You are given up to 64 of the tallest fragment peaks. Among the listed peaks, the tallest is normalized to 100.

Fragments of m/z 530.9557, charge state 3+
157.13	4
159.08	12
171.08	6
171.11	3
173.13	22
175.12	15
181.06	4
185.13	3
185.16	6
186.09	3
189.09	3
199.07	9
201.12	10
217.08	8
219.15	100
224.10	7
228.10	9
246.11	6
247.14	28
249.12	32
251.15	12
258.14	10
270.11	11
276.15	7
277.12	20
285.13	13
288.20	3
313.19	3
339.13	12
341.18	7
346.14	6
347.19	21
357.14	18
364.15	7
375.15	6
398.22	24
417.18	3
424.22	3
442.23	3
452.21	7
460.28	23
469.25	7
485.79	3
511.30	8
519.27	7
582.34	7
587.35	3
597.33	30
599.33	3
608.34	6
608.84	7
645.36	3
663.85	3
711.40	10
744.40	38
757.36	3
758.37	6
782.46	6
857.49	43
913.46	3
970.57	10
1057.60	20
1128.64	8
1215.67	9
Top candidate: VFESASILFHLAEK
Reliability: 0.99
Mods: none
Molecular formula: C75H115N17O21
Calculated monoisotopic mass: 1589.8453 Da
Mass error: -0.0 ppm
Intensity explained: 78%
Bond coverage: 11 of 13
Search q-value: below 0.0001
Protein match: Glutathione S-transferase family protein (SPO0953, Q5LUU9)
Protein positions: 116-129
Protein's organism: Ruegeria pomeroyi
Observed mass: 1589.845 Da
Peak assignments: 157.13 (internal LA-CO), 159.08 (internal SA), 173.13 (internal SI-CO), 185.13 (internal LA), 189.09 (internal ES-CO), 199.07 (internal ES-H2O), 201.12 (internal SI), 217.08 (internal ES), 219.15 (a2), 228.10 (internal SAS-H2O), 246.11 (internal SAS), 247.14 (b2), 249.12 (internal FE-CO), 251.15 (internal HL), 258.14 (y2-H2O), 276.15 (y2), 277.12 (internal FE), 285.13 (internal FH), 346.14 (internal FES-H2O), 347.19 (y3), 364.15 (internal FES), 375.15 (internal ESAS), 398.22 (internal LFH), 460.28 (y4), 469.25 (internal FHLA), 485.79 (y8(2+)), 511.30 (internal ILFH), 597.33 (y5), 608.34 (y11(2+)), 608.84 (y11(2+) M+1), 663.85 (y12-H2O(2+)), 744.40 (y6), 857.49 (y7), 970.57 (y8), 1057.60 (y9), 1128.64 (y10), 1215.67 (y11)

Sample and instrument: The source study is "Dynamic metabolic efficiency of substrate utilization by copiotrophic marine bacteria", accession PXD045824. The study covers Alteromonas macleodii and Ruegeria pomeroyi DSS-3. Digest: trypsin. The instrument in this experiment was Orbitrap Fusion.